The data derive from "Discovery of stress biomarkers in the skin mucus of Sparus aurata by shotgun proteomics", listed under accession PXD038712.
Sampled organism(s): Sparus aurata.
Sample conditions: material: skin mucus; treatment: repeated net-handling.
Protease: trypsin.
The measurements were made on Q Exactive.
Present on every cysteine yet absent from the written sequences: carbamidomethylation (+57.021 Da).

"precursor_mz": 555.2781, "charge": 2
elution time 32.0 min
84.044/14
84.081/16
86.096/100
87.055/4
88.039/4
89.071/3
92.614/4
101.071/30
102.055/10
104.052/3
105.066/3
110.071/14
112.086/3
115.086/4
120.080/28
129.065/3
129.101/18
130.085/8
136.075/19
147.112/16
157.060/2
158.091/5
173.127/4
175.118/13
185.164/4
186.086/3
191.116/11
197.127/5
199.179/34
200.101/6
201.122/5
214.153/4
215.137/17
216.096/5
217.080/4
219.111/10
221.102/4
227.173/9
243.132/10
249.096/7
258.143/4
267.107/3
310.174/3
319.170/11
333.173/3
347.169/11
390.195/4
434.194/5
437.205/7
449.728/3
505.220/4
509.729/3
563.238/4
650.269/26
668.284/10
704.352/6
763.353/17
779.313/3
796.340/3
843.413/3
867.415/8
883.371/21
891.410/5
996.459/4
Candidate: LLSQYDNEK (high) or ILSQYDNEK (very low)
These differ only by I and L, which have the same mass.
Modifications: none; Chemical formula: C48H76N12O18; Calculated monoisotopic mass: 1108.5401 Da; Error: +1.4 ppm; Intensity explained: 59%; Cleavages seen: 7 of 8; Measured neutral mass: 1108.542 Da; Residues whose order the peaks leave open: N7-E8
Peak identities, assuming the first: {"y1": 147.112, "y3": 390.195, "y4": 505.220, "y5": 668.284, "y6": 796.340, "y7": 883.371, "y8": 996.459, "b2": 227.173, "y1-H2O": 129.101, "y1-NH3": 130.085, "y2-H2O": 258.143, "y5-H2O": 650.269, "y6-NH3": 779.313, "a2": 199.179, "int(LS-CO)": 173.127, "int(LS)": 201.122, "int(SQ)": 216.096, "E-H2O immonium": 84.044, "K-NH3 immonium": 84.081, "L/I immonium": 86.096, "N immonium": 87.055, "D immonium": 88.039, "Q immonium": 101.071, "E immonium": 102.055, "Y immonium": 136.075}